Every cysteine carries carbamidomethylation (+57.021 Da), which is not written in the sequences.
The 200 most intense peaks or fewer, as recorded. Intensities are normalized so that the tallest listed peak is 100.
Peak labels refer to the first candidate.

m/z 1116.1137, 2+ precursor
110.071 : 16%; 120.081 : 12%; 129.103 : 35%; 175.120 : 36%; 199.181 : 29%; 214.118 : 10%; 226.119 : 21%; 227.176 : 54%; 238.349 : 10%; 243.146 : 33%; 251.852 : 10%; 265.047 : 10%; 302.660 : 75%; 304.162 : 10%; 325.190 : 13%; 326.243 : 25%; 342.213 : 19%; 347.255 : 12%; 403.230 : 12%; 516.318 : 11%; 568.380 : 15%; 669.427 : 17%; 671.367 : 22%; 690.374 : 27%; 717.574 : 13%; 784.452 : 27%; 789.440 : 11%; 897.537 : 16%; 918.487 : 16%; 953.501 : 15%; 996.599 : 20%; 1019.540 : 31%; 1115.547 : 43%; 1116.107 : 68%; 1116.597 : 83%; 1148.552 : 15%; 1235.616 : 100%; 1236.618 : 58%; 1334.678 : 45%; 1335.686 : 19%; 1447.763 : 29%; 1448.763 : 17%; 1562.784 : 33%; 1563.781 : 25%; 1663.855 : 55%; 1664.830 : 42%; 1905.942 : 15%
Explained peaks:
175.120 y1
199.181 a2
214.118 internal VN
227.176 b2
243.146 internal NK
304.162 y2
326.243 b3
342.213 internal VNK
403.230 y3
516.318 y4
568.380 b5
669.427 b6
690.374 y6
784.452 b7
789.440 y7
897.537 b8
918.487 y8
953.501 y17++
996.599 b9
1019.540 y9
1116.107 parent++
1235.616 y11
1236.618 y11 iso1
1334.678 y12
1335.686 y12 iso1
1447.763 y13
1448.763 y13 iso1
1562.784 y14
1563.781 y14 iso1
1663.855 y15
1905.942 y17
Top hit: IIVNKTDLVSETEVSSLVER
Est. probability: 99%
Modifications: none; Precursor mass error: +3.2 ppm; Cleavages seen: 15 of 19; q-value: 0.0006; Protein's organism: Brachypodium distachyon; Observed mass: 2230.213 Da; Residues the ladder does not order: N4-K5, S10-E11

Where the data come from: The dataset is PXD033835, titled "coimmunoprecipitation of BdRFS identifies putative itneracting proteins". Species of origin: Brachypodium distachyon. The digestion used trypsin. The instrument in this experiment was Q Exactive HF; ions were fragmented by HCD.